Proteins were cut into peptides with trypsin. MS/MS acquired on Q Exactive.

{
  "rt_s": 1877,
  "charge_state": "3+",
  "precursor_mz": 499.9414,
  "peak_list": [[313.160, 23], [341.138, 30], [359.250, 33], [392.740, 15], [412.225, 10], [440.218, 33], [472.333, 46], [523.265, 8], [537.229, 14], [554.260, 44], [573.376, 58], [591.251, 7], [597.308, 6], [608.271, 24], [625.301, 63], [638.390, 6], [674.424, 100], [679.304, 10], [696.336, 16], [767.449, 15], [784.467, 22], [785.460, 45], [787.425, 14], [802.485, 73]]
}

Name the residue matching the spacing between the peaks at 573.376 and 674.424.
The residue matching the gap of 101.048 is threonine (T), residue mass 101.048.

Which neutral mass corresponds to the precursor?
1496.802 Da = 3 × (m/z − 1.00728).

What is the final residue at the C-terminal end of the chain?
Arginine, R.

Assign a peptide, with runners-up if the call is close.
PENVNAAQTTLLAR - 99%

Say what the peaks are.
y(7)-H2O²⁺: 392.740
a(4): 412.225
b(4): 440.218
y(4): 472.333
b(5)-NH3: 537.229
b(5): 554.260
y(5): 573.376
a(6): 597.308
b(6)-NH3: 608.271
b(6): 625.301
y(6): 674.424
b(7)-NH3: 679.304
b(7): 696.336
y(7)-H2O: 784.467
y(7)-NH3: 785.460
y(7): 802.485

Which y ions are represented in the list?
y4, y5, y6 and y7.

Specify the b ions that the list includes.
b4, b5, b6 and b7.

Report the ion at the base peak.
The peak at m/z 674.424 belongs to y(6), i.e. the last 6 residues (TTLLAR), charge 1+.